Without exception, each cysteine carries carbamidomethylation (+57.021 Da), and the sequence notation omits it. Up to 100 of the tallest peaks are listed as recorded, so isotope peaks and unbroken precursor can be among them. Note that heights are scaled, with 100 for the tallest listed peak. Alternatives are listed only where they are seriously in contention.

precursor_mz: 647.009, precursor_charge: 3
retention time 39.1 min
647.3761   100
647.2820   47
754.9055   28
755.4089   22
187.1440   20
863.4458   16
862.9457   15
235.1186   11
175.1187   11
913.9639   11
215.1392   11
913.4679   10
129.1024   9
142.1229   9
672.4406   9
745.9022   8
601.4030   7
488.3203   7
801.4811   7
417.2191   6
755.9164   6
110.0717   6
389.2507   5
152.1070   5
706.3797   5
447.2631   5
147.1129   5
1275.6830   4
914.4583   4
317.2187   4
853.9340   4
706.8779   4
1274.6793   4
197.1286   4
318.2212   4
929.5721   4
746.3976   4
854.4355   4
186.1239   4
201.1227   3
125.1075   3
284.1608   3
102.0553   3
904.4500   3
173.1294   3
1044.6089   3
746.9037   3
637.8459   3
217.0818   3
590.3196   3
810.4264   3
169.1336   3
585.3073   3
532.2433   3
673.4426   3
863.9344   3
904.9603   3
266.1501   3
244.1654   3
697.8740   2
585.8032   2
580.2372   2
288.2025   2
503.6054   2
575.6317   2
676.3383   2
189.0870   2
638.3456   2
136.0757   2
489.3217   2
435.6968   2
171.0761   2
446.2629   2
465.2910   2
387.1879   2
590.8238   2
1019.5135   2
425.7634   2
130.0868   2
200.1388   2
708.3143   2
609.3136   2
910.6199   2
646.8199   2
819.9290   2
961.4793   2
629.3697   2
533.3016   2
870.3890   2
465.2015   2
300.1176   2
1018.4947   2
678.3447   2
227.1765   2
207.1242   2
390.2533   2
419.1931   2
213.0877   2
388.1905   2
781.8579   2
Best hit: LTSEPHTEDKEALVTIR
Certainty: very strong, 99%
Formula: C83H139N23O30
Monoisotopic mass: 1938.0058 Da
Backbone bonds with an ion: 14 of 16
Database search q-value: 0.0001
Neutral mass: 1938.005 Da
Stretches of unproven order: S3-E4, T7-E8
Peak identities: 754.9055 = y13++; 755.4089 = y13++ iso1; 187.1440 = a2; 863.4458 = y15++ iso1; 862.9457 = y15++; 235.1186 = int(PH); 175.1187 = y1; 913.9639 = y16++ iso1; 215.1392 = b2; 913.4679 = y16++; 672.4406 = y6; 745.9022 = y13-H2O++; 601.4030 = y5; 488.3203 = y4; 801.4811 = y7; 755.9164 = y13++ iso2; 110.0717 = imm. H; 389.2507 = y3; 706.3797 = y12++; 914.4583 = y16++ iso2; 853.9340 = y15-H2O++; 706.8779 = y12++ iso1; 197.1286 = b2-H2O; 929.5721 = y8; 746.3976 = y13-H2O++ iso1; 854.4355 = y15-H2O++ iso1; 186.1239 = y3-H2O++; 201.1227 = int(VT); 284.1608 = b3-H2O; 102.0553 = imm. E; 173.1294 = int(VT-CO); 1044.6089 = y9; 746.9037 = y13-H2O++ iso2; 637.8459 = y11++; 217.0818 = int(SE); 810.4264 = y14-H2O++; 673.4426 = y6 iso1; 697.8740 = y12-NH3++; 580.2372 = int(PHTED); 288.2025 = y2; 575.6317 = y15+++; 189.0870 = int(TS); 638.3456 = y11++ iso1; 489.3217 = y4 iso1; 171.0761 = int(TS-H2O); 465.2910 = y8++; 609.3136 = y16+++; 207.1242 = int(PH-CO); 390.2533 = y3 iso1

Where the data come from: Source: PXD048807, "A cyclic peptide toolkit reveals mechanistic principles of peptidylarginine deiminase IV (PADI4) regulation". The sample derives from Mus musculus. The sample: strain: E14 mouse embryonic stem cells; material: cell lysate; genotype: stable expression of human PADI4; extract: cyclic peptide pull-down. Proteolysis: trypsin. These are HCD spectra acquired on Q Exactive.